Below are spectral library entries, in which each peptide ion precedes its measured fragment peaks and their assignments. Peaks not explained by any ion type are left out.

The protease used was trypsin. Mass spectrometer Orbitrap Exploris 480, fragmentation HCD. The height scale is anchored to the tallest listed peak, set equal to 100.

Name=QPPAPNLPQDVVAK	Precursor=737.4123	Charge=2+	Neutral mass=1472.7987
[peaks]
101.072 [8] = a1
129.103 [49] = y1-H2O
141.103 [11] = int PA-CO
143.119 [11] = int VA-CO
147.113 [27] = y1
169.099 [20] = int PA
171.114 [9] = int VA
198.124 [17] = a2
208.109 [65] = b2-H2O
209.093 [28] = b2-NH3
212.104 [30] = int PN
218.151 [23] = y2
306.145 [62] = b3-NH3
325.187 [24] = int PNL
341.147 [14] = int PQD
377.181 [10] = b4-NH3
416.284 [15] = y4
532.295 [10] = y10-NH3++
540.810 [74] = y10++
588.274 [10] = b6-NH3
673.382 [16] = y13++
700.387 [10] = b7-H2O
701.363 [15] = b7-NH3
728.404 [99] = precursor-H2O++
756.429 [100] = y7
869.517 [14] = y8
983.568 [14] = y9
1040.521 [11] = b10-H2O
1063.579 [9] = y10-NH3
1080.611 [85] = y10
1248.705 [73] = y12
$$$$
P(correct): 0.99

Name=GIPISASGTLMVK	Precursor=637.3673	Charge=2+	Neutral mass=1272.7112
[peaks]
104.054 [6] = immonium M
129.103 [14] = y1-H2O
130.087 [5] = y1-NH3
143.118 [17] = a2
147.114 [7] = y1
171.114 [5] = b2
183.150 [70] = int IP-CO
211.145 [29] = int IP
217.138 [7] = int LM-CO
245.135 [7] = int LM
246.182 [3] = y2
268.171 [4] = b3
280.170 [3] = int PIS-H2O
298.179 [8] = int PIS
369.216 [3] = int PISA
377.224 [4] = y3
543.311 [7] = y11-H2O++
552.314 [44] = y11++
648.384 [4] = y6
735.408 [14] = y7
806.453 [16] = y8
875.476 [3] = y9-H2O
893.481 [100] = y9
1006.564 [19] = y10
1103.623 [12] = y11
$$$$
P(correct): 0.99

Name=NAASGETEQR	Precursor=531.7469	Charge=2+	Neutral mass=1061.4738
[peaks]
115.087 [2] = int AA-CO
141.066 [13] = int AS-H2O
143.082 [2] = int AA
157.108 [1] = y1-H2O
158.093 [56] = a2
159.078 [3] = int AS
169.062 [4] = b2-NH3
175.120 [11] = y1
186.088 [52] = b2
187.071 [2] = int GE
229.130 [3] = a3
239.115 [4] = b3-H2O
240.099 [12] = b3-NH3
257.126 [25] = b3
286.152 [2] = y2-NH3
303.180 [11] = y2
344.156 [4] = b4
403.691 [2] = y7++
430.201 [4] = y8-H2O++
432.222 [4] = y3
523.234 [2] = precursor-NH3++
662.314 [10] = y5
702.311 [2] = y6-NH3
719.336 [49] = y6
788.361 [3] = y7-H2O
789.347 [4] = y7-NH3
806.368 [100] = y7
859.394 [6] = y8-H2O
877.406 [87] = y8
948.441 [4] = y9
$$$$
P(correct): 0.99

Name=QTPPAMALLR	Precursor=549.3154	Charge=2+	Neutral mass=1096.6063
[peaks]
169.099 [3] = int PA
175.120 [9] = y1
199.111 [3] = int TP
202.120 [9] = a2
212.105 [13] = b2-H2O
230.115 [11] = b2
386.232 [33] = y7++
407.194 [3] = b4-NH3
434.760 [100] = y8++
472.330 [5] = y4
485.284 [3] = y9++
540.310 [5] = precursor-H2O++
603.365 [9] = y5
674.407 [12] = y6
771.459 [49] = y7
851.486 [3] = y8-NH3
868.511 [71] = y8
$$$$
P(correct): 0.99

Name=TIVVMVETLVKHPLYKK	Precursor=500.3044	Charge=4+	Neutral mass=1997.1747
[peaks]
104.054 [7] = immonium M
110.072 [4] = immonium H
129.103 [13] = y1-H2O
130.087 [4] = y1-NH3
147.114 [7] = y1
171.150 [36] = int VV-CO
187.145 [100] = a2
199.146 [14] = int VV
201.125 [4] = int VE-CO
203.122 [21] = int VM-CO
215.140 [20] = b2
229.122 [5] = int VE
231.118 [13] = int VM
275.211 [5] = y2
314.211 [9] = b3
324.714 [6] = y5++
438.273 [6] = y3
461.207 [5] = int MVET
506.828 [4] = y8++
563.366 [6] = y9++
613.889 [15] = y10++
648.413 [12] = y5
669.411 [6] = y11-H2O++
678.411 [20] = y11++
727.947 [22] = y12++
728.443 [22] = y12++ isotope
784.460 [7] = y13-H2O++
785.464 [12] = y6
793.466 [36] = y13++
913.560 [8] = y7
1012.628 [6] = y8
$$$$
P(correct): 0.99